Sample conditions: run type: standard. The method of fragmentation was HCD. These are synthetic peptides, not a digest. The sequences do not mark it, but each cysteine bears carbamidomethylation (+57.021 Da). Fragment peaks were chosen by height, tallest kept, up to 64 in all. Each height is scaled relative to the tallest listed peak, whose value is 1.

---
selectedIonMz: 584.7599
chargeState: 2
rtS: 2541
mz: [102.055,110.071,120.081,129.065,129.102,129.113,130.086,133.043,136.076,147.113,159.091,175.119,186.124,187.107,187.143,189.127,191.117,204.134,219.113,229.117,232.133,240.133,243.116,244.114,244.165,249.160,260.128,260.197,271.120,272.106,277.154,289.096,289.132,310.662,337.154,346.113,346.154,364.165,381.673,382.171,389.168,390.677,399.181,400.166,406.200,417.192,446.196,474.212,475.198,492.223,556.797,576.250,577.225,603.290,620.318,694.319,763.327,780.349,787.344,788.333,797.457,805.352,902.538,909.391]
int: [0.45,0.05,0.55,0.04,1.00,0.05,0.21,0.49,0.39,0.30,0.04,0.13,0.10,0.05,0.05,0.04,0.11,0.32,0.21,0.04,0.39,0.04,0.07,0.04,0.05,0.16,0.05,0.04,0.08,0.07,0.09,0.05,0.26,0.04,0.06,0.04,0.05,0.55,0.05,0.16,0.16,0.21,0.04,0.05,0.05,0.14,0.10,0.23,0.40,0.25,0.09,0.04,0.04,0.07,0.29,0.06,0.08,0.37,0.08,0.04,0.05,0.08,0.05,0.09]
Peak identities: 147.113 y1 +K | 204.134 y2 +G | 364.165 y3 +C | 492.223 y4 +Q | 129.102 y1-H2O | 130.086 y1-NH3 | 186.124 y2-H2O | 187.107 y2-NH3 | 346.154 y3-H2O | 474.212 y4-H2O | 475.198 y4-NH3 | 446.196 y7-NH3(2+) | 243.116 b2-H2O | 788.333 b6-NH3 | 576.250 parent-NH3(2+) | 417.192 int(KCQ) | 133.043 imm. C(cam) | 136.076 imm. Y
Likeliest peptide: PYKCQQCGK
Confidence: very likely, 90%
Alternatives: n/a
Molecular formula: C48H77N15O15S2; Calculated mass: 1167.5165 Da; Cleavages seen: 4 of 8; Measured neutral mass: 1167.505 Da; Stretches of unproven order: P1-Q5